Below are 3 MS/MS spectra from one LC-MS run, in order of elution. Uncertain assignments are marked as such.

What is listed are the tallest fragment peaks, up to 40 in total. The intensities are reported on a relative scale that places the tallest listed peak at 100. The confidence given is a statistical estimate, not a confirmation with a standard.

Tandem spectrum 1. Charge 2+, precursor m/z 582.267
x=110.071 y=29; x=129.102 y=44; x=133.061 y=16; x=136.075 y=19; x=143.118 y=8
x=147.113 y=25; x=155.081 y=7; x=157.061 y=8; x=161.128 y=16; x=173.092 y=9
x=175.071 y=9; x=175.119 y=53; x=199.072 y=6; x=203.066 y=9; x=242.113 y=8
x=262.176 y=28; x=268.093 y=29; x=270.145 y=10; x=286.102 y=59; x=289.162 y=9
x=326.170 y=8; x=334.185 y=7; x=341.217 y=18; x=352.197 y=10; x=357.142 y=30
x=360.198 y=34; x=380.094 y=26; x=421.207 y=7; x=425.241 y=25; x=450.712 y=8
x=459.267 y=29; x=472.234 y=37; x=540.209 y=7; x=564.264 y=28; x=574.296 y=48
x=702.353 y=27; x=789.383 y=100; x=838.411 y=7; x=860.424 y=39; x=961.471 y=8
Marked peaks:
| m/z | ion |
|---|---|
| 175.12 | y1 |
| 289.16 | y2 |
| 360.20 | y3 |
| 459.27 | y4 |
| 574.30 | y5 |
| 702.35 | y6 |
| 789.38 | y7 |
| 860.42 | y8 |
| 961.47 | y9 |
| 203.07 | b2 |
| 472.23 | y9-H2O(2+) |
| 286.10 | b3-H2O |
| 357.14 | b4-H2O |
| 175.07 | a2 |
| 155.08 | int TA-H2O |
| 173.09 | int TA |
Likeliest peptide: DSTASQDVANR, 99%

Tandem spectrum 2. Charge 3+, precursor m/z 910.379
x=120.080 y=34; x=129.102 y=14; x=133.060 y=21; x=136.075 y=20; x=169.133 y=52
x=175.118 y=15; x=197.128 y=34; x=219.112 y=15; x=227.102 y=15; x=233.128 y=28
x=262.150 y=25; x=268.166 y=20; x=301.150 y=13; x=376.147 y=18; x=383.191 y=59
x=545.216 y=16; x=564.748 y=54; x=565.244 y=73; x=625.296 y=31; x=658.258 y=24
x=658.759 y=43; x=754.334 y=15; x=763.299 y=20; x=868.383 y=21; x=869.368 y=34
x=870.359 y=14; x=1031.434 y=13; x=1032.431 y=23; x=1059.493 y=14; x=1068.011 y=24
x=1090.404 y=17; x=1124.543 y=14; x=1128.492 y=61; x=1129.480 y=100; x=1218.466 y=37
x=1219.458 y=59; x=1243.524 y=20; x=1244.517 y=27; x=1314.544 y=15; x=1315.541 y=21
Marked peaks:
| m/z | ion |
|---|---|
| 175.12 | y1 |
| 262.15 | y2 |
| 625.30 | y5 |
| 754.33 | y6 |
| 869.37 | y7 |
| 1032.43 | y8 |
| 1129.48 | y9 |
| 565.24 | y9(2+) |
| 1244.52 | y10 |
| 219.11 | b2 |
| 545.22 | b9(2+) |
| 1218.47 | b10 |
| 1315.54 | b11 |
| 658.26 | b11(2+) |
| 169.13 | int PV-CO |
| 197.13 | int PV |
| 227.10 | int EP |
| 268.17 | int PVA |
| 376.15 | int DPY |
| 383.19 | int PVAD |
| 120.08 | imm. F |
| 136.08 | imm. Y |
Likeliest peptide: FAQYHDPDDEPVADPYDQ[+0.9840]SFESR, 65%; FAQ[+0.9840]YHDPDDEPVADPYDQSFESR, 30%

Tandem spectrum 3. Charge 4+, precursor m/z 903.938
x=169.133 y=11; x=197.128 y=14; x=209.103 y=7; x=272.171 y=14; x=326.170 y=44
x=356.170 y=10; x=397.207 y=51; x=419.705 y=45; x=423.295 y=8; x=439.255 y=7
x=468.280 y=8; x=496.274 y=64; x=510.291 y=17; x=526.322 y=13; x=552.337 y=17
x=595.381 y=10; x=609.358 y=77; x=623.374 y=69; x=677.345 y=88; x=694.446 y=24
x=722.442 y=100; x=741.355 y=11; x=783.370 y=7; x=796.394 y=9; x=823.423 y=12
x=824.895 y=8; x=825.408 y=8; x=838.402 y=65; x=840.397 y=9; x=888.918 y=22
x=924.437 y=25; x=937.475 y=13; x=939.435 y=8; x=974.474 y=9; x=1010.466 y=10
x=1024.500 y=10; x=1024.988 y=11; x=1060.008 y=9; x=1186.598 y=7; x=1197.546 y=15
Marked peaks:
| m/z | ion |
|---|---|
| 272.17 | y2 |
| 741.36 | y7 |
| 838.40 | y8 |
| 419.71 | y8(2+) |
| 937.48 | y9 |
| 888.92 | y17(2+) |
| 924.44 | y18(2+) |
| 1024.50 | y20(2+) |
| 1060.01 | y21(2+) |
| 209.10 | b2 |
| 356.17 | b3 |
| 796.39 | b7 |
| 1197.55 | b12 |
| 783.37 | b16(2+) |
| 824.90 | b17-H2O(2+) |
Likeliest peptide: AHFPETIAGSDAPSLATVAGTC[+57.0215]VDHAVVPPGGEEPR, 90%

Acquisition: The sample derives from Homo sapiens. Kinase enrichment with multidrug inhibitor beads (MIB), tryptic digestion, LC-MS/MS on a 2 m monolithic silica-C18 column with a Q Exactive, data-dependent acquisition. The sample: extract: multidrug inhibitor bead kinase enrichment; method: 2 m monolithic silica-C18 column, Q Exactive. Fragmentation = HCD.